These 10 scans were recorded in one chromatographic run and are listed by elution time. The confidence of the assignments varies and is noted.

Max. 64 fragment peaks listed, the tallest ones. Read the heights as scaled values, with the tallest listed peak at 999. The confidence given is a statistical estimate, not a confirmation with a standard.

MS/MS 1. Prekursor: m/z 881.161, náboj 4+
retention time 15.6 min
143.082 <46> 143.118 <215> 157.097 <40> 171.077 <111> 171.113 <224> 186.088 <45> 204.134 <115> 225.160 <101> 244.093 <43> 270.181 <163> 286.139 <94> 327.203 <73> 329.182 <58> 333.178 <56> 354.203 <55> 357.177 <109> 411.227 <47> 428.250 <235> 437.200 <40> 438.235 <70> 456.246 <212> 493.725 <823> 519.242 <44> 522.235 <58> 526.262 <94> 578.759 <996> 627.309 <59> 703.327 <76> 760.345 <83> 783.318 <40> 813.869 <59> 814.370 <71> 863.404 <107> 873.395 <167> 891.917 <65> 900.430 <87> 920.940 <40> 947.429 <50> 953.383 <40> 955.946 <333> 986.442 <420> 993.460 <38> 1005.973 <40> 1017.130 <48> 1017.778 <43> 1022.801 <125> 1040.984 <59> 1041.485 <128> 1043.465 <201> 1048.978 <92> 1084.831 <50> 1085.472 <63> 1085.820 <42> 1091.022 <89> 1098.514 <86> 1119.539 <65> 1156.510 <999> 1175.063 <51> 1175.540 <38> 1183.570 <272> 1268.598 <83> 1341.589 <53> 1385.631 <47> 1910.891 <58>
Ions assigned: nothing assigned
First choice: no peptide assigned

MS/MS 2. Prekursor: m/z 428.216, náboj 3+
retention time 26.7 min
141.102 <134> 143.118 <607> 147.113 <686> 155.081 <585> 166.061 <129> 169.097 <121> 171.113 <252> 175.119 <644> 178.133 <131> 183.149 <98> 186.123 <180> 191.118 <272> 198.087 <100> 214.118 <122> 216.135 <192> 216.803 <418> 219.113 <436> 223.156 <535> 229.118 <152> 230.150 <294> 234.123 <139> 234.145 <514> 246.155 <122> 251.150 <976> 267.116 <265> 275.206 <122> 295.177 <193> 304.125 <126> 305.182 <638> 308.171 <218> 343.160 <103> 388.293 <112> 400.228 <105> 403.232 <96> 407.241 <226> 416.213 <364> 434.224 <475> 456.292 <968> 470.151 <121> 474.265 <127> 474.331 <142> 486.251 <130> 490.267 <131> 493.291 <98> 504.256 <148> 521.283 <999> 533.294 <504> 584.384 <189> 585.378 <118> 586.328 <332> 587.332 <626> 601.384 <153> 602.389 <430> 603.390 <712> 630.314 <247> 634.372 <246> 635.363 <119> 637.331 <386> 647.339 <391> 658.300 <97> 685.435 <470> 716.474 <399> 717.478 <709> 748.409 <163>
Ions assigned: nothing assigned
First choice: unknown

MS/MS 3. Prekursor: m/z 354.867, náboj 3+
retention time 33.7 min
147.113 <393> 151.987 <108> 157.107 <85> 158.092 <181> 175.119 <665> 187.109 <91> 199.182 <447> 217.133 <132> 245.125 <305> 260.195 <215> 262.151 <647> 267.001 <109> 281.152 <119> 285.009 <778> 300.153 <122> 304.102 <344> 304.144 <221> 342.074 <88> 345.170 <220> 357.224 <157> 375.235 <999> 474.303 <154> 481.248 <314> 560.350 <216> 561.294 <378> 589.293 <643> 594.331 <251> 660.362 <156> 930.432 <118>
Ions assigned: 375.24 = y3; 175.12 = y1; 262.15 = y2; 589.29 = b5; 561.29 = a5; 245.13 = y2-NH3; 345.17 = b3; 158.09 = y1-NH3; 357.22 = y3-H2O; 474.30 = y4; 157.11 = y1-H2O
First choice: GMRPFVISR
Chance of being right: 0.95
Other contenders: none
Share of listed intensity explained: 51%; Protein's organism: Bos taurus

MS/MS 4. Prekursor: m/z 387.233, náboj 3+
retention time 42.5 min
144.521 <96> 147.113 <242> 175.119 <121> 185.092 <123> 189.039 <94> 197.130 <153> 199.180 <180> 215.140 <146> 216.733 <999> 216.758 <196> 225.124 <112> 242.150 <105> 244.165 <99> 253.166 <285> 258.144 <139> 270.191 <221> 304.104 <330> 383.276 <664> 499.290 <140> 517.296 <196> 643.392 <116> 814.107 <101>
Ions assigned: 383.28 = b3; 253.17 = b2-NH3; 147.11 = y1; 270.19 = b2; 517.30 = y4; 499.29 = y4-H2O; 258.14 = y2-NH3; 643.39 = b5; 242.15 = LQ internal
First choice: IRLPYELQK
Chance of being right: 0.85
Other contenders: other [0.15]
Share of listed intensity explained: 43%; Protein's organism: Bos taurus

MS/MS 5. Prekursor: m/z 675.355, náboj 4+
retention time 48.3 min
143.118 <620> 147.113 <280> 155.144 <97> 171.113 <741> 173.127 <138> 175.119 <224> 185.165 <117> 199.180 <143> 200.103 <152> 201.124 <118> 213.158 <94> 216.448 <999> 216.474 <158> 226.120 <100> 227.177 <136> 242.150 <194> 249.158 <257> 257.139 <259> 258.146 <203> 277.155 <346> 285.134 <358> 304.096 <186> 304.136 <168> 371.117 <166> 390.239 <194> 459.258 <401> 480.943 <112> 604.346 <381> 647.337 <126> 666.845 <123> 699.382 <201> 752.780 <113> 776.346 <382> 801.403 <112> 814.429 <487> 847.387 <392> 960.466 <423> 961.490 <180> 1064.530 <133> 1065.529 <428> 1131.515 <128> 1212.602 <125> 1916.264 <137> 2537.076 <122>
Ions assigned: 171.11 = b2; 143.12 = a2; 814.43 = y14²⁺; 459.26 = y4; 147.11 = y1; 258.15 = y2-NH3; 699.38 = y12²⁺; 242.15 = b3; 1212.60 = b23²⁺
First choice: VAATSIEGSRVDDQRLEEVALPSQK
Chance of being right: 0.90
Other contenders: none
Share of listed intensity explained: 30%; Protein's organism: Bos taurus

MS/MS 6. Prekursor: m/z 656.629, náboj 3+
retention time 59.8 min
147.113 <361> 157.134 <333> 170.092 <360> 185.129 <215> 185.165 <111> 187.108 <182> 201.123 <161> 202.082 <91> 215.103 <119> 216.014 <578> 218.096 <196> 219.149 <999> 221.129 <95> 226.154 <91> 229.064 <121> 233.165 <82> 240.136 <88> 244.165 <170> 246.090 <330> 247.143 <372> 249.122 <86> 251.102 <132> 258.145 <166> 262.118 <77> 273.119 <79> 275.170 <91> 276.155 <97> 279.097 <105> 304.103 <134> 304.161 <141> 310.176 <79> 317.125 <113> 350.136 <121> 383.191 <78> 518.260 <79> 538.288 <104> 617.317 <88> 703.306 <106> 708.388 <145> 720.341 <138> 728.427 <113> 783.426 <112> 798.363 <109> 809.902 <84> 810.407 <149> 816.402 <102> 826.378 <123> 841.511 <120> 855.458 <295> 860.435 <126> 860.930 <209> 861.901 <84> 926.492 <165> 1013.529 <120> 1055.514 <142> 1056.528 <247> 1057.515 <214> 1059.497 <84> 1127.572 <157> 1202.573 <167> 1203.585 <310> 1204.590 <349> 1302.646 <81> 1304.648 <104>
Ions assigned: 147.11 = y1; 246.09 = b2; 218.10 = a2; 258.15 = y2-NH3; 720.34 = y11²⁺; 826.38 = y13²⁺; 229.06 = b2-NH3; 317.13 = b3; 275.17 = y2; 861.90 = y14²⁺
First choice: NMAPDLRQDFNMMEQK
Chance of being right: 0.65
Other contenders: other [0.35]

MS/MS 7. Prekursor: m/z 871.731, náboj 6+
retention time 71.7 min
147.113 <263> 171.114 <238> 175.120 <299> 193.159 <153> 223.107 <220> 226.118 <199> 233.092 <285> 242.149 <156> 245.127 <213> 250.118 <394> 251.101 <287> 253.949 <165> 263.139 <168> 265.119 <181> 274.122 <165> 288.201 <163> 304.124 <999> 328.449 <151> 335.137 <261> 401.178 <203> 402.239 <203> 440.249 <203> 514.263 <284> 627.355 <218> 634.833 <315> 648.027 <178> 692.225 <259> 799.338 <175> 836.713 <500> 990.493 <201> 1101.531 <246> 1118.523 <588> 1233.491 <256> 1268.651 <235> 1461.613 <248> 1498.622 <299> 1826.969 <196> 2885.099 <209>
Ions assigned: nothing assigned
First choice: no confident match

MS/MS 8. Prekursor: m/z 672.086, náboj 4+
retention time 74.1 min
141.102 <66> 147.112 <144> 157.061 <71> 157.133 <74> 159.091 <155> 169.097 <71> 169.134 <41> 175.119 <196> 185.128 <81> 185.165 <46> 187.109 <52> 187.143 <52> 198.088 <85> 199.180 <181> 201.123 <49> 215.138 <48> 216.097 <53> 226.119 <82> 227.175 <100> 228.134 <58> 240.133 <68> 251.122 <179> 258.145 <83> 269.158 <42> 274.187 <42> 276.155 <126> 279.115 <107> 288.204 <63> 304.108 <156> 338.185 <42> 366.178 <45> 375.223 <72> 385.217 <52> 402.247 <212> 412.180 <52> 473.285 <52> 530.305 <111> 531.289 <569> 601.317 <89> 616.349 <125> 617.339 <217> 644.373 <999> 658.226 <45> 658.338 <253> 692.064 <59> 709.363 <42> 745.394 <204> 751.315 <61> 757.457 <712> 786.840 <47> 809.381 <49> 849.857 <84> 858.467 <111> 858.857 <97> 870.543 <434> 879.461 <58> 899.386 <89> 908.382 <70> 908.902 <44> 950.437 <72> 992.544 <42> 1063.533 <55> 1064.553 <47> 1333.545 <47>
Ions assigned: nothing assigned
First choice: not identified

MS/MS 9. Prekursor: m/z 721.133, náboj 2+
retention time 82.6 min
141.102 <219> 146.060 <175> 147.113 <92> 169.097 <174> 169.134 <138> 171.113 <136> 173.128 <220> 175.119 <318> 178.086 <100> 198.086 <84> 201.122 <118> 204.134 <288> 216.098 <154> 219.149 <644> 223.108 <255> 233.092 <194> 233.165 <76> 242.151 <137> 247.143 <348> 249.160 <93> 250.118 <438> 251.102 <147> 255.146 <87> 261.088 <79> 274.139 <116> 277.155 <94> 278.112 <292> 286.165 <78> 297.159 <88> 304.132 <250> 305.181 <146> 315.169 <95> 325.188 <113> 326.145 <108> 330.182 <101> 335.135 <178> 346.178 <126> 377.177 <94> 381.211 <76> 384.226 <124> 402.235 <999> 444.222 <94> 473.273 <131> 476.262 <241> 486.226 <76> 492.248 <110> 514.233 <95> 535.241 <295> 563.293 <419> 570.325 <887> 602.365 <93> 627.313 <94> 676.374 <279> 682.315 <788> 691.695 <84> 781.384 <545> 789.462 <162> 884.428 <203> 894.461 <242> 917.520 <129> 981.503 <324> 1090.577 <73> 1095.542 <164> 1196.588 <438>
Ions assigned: nothing assigned
First choice: no reliable match
Part of the spectrum fits: VFTNSLVFGTSDR [z=2] - 175.12 = y1; 247.14 = b2; 377.18 = y3; 682.32 = y6; 781.38 = y7; 981.50 = y9; 1095.54 = y10; 1196.59 = y11

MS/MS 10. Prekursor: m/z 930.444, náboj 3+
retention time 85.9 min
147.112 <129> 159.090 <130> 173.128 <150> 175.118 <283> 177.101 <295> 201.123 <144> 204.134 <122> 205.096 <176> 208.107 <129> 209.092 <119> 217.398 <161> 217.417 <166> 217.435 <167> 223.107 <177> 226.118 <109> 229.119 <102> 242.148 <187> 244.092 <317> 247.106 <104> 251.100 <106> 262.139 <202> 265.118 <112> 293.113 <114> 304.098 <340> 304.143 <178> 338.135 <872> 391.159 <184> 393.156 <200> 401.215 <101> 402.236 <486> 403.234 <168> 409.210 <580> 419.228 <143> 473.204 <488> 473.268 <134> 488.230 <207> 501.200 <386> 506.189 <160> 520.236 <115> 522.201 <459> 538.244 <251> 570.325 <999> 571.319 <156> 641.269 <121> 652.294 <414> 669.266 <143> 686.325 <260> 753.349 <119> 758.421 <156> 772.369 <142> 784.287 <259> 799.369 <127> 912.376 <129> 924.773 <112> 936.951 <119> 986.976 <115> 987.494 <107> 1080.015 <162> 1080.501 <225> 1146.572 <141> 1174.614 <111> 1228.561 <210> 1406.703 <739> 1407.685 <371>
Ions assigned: 338.14 = b3-NH3; 1406.70 = y11; 501.20 = b4-NH3; 175.12 = y1; 1228.56 = b12-H2O; 1080.02 = y19²⁺; 758.42 = y6; 772.37 = y12²⁺; 1146.57 = y9; 159.09 = W immonium; 208.11 = b2-H2O; 799.37 = b7-H2O; 209.09 = b2-NH3; 986.98 = y17²⁺; 924.77 = parent-NH3³⁺; 226.12 = b2
First choice: QPEYLDATGGTLHPYQMEGLNWLR
Chance of being right: 0.80
Other contenders: other [0.20]

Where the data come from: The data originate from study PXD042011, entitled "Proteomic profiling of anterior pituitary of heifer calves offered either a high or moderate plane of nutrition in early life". The material is from Bos taurus. Sample conditions: material: anterior pituitary; time: 21 weeks of age. Proteins were subjected to digestion with trypsin. Instrument used: Q Exactive HF. Fragmentation used: HCD.